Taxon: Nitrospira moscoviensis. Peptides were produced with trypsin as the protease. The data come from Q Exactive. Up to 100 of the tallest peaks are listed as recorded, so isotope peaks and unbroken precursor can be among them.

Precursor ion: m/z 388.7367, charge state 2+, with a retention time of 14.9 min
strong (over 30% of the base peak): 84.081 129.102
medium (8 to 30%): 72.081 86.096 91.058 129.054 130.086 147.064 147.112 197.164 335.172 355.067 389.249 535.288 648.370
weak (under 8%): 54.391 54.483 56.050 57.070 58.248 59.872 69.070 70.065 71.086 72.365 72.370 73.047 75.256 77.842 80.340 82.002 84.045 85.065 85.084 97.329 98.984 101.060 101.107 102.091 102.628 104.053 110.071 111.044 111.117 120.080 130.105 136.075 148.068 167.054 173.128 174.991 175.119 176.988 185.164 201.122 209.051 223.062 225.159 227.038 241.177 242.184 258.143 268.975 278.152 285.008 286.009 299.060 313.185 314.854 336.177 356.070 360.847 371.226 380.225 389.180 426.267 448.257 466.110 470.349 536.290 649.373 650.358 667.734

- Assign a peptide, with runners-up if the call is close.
  KISLGMK, probability 0.99

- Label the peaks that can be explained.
  84.081 = K-NH3 immonium, 85.084 = K-NH3 immonium 13C, 86.096 = L/I immonium, 101.107 = a1+, 104.053 = M immonium, 129.102 = y1-H2O+, 130.086 = y1-NH3+, 130.105 = y1-H2O+ 13C, 147.112 = y1+, 225.159 = b2-NH3+, 242.184 = b2+, 258.143 = SLG internal, 278.152 = y2+, 335.172 = y3+, 336.177 = y3+ 13C, 371.226 = ISLG internal, 380.225 = parent-NH3++, 389.180 = SLGM internal, 448.257 = y4+, 535.288 = y5+, 536.290 = y5+ 13C, 648.370 = y6+, 649.373 = y6+ 13C

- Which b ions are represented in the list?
  b2.

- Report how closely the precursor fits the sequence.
  Theoretical m/z = 388.7386, thus error = -4.8 ppm.

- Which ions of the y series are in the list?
  y1, y2, y3, y4, y5 and y6.

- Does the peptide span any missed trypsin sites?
  After K1; 1 in total.